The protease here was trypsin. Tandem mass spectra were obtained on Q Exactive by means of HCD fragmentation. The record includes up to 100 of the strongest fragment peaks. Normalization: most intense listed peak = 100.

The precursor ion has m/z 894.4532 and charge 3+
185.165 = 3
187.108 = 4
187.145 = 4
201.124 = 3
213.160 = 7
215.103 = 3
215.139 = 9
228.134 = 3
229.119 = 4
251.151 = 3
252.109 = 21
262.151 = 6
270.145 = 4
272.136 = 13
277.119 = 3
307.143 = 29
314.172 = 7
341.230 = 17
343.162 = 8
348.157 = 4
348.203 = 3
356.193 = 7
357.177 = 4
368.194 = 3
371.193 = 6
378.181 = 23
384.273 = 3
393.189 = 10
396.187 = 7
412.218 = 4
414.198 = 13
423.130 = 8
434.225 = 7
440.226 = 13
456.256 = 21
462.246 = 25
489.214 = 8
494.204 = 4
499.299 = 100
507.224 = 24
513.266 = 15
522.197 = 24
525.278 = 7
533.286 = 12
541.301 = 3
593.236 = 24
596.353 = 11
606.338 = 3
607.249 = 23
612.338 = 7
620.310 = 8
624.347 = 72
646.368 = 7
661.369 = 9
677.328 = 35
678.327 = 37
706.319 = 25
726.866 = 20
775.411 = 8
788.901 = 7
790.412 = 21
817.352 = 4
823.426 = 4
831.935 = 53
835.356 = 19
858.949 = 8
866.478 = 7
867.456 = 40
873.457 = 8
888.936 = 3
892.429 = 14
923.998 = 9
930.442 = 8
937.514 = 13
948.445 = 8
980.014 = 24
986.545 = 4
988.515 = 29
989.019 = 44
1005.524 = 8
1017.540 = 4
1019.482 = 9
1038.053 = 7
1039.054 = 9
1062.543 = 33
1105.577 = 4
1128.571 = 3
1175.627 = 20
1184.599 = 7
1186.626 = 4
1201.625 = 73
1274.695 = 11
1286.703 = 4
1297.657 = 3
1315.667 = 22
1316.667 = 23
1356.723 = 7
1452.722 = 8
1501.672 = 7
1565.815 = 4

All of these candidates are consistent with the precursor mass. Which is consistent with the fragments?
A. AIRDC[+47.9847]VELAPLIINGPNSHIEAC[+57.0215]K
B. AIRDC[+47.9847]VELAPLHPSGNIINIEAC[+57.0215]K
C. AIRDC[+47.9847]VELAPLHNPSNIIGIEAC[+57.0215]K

Candidate C. Matched b and y ions per candidate: 19 for A, 20 for B and 24 for C.

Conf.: 90%
Labelled peaks: int(VE-CO) at 201.124, int(NI) at 228.134, int(VE) at 229.119, int(LH) at 251.151, int(HN) at 252.109, int(RD) at 272.136, y2 at 307.143, int(ELA) at 314.172, b3 at 341.230, int(PLH) at 348.203, int(GIEA) at 371.193, y3 at 378.181, int(PSNI) at 412.218, int(RDC[+47.9847]) at 423.130, b4 at 456.256, int(PLHN) at 462.246, y4-H2O at 489.214, y4 at 507.224, int(RDC[+47.9847]V) at 522.197, b5 at 607.249, y5 at 620.310, y6 at 677.328, a6 at 678.327, b6 at 706.319, y13^2 at 726.866, y7 at 790.412, b7-H2O at 817.352, y15-NH3^2 at 823.426, y15^2 at 831.935, b7 at 835.356, y16^2 at 867.456, y17^2 at 923.998, b8-H2O at 930.442, b8 at 948.445, y18^2 at 988.515, y18^2 iso1 at 989.019, y9 at 1017.540, b9 at 1019.482, y19^2 at 1038.053, y11-NH3 at 1184.599, y11 at 1201.625, y12-H2O at 1297.657, y12 at 1315.667, y12 iso1 at 1316.667, y13 at 1452.722, y14 at 1565.815